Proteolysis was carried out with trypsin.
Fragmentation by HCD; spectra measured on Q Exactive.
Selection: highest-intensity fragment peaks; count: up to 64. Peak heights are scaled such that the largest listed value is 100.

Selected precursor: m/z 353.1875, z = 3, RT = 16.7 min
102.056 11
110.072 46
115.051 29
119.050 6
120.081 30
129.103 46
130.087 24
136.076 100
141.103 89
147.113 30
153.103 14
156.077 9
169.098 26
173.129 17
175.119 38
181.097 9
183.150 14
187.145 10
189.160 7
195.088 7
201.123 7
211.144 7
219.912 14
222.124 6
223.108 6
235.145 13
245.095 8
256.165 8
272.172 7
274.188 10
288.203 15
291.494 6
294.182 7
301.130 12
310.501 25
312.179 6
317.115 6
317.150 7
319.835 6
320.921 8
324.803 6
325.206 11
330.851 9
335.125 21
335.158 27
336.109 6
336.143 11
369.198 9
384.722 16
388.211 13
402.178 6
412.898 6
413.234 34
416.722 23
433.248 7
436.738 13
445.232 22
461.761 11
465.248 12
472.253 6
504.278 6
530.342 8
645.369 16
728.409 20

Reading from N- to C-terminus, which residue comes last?
R, arginine.

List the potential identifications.
APPM[Oxidation]DK[GG]LR - 99%

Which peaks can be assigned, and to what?
mz,ion
141.103,a2
169.098,b2
175.119,y1
288.203,y2
413.234,y6-CH4SO++
445.232,y6++
530.342,y3
645.369,y4
728.409,y5-CH4SO

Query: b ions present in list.
b2.

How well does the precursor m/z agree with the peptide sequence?
The calculated m/z equals 353.1868; accordingly, the error equals +1.9 ppm.

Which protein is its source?
Structural maintenance of chromosomes flexible hinge domain-containing protein 1 (SMCHD1, A6NHR9), residues 1880 to 1887.

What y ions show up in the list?
y1, y2, y3, y4 and y6.